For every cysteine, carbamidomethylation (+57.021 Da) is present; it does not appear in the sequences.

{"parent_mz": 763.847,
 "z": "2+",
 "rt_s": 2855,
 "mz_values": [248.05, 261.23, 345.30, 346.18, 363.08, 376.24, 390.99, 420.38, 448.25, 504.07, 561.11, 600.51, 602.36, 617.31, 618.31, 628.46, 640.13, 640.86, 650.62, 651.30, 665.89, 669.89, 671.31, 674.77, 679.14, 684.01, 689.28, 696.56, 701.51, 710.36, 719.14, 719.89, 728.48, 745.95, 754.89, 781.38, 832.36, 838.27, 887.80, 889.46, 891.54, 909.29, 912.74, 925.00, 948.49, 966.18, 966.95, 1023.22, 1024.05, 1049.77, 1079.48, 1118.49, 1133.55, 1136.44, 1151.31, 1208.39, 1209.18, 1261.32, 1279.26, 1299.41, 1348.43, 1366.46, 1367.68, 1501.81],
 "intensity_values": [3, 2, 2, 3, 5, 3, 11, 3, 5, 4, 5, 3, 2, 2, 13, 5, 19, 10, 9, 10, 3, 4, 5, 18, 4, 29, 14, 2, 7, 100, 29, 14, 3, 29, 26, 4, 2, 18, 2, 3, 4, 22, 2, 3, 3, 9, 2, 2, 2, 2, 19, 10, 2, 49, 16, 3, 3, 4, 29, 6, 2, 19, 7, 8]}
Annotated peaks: 363.08 -> a4, 390.99 -> b4, 448.25 -> b5, 504.07 -> y7, 561.11 -> y8, 602.36 -> b7, 618.31 -> y9, 671.31 -> b8-H2O, 689.28 -> b8, 754.89 -> prec-H2O^2+, 781.38 -> y10, 838.27 -> y11, 909.29 -> b10, 948.49 -> b11-H2O, 966.18 -> b11, 1023.22 -> b12, 1079.48 -> y14, 1118.49 -> y15-H2O, 1136.44 -> y15, 1299.41 -> y16, 1348.43 -> b17-H2O, 1366.46 -> b17
First choice: GIGYGPGSGYGGGSGAAAA
How sure: tentative
Next best: GLGYGPGSGYGGGSGAAAA (tentative)
Mass alone cannot separate the I and L versions.
Precursor neutral mass: 1525.679 Da

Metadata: Material from Nephila pilipes was analysed. The sample: material: dragline silk. The peptides come from proteins digested with trypsin. Run on LTQ Orbitrap. Fragment masses are of low resolution, good to about 0.5 m/z.